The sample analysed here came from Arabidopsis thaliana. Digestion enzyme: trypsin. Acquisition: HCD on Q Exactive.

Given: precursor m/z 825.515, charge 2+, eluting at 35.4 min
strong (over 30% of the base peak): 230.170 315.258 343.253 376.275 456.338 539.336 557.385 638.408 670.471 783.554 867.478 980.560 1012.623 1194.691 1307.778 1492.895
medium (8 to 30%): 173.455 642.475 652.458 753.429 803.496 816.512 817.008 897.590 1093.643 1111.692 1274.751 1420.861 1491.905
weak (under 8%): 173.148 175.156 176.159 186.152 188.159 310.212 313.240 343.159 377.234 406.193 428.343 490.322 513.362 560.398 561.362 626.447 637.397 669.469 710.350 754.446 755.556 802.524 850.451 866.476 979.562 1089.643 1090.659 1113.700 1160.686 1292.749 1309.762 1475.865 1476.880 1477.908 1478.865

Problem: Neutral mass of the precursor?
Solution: Take the m/z, subtract 1.00728, multiply what remains by 2, and you get 1649.015 Da.

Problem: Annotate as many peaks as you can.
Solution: tag ion (230.17), b1 (343.25), y5 (867.48), b3 (557.39), b7 (1012.62), y3 (638.41), b4 (670.47), b2 (456.34), y6 (980.56), y2 (539.34), y8 (1194.69), b5 (783.55), y1 (376.28), y9 (1307.78), a1 (315.26), y7 (1093.64), b8 (1111.69), precursor-NH3 2+ (817.01), y4 (753.43), b9 (1274.75), precursor-H2O 2+ (816.51), b4-H2O (652.46), b6 (897.59), a4 (642.48), a2 (428.34), a5 (755.56), internal-IND (343.16), y5-NH3 (850.45)

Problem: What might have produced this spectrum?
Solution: {"(tmt)-LLTLINDVYK(tmt)": "high"}
Likely also present: (tmt)-FIAPVFADLAK(tmt), charge 2, m/z 825.50; its peaks: b2 (490.32), y3 (560.40), b3 (561.36), y8 (1089.64), y9 (1160.69)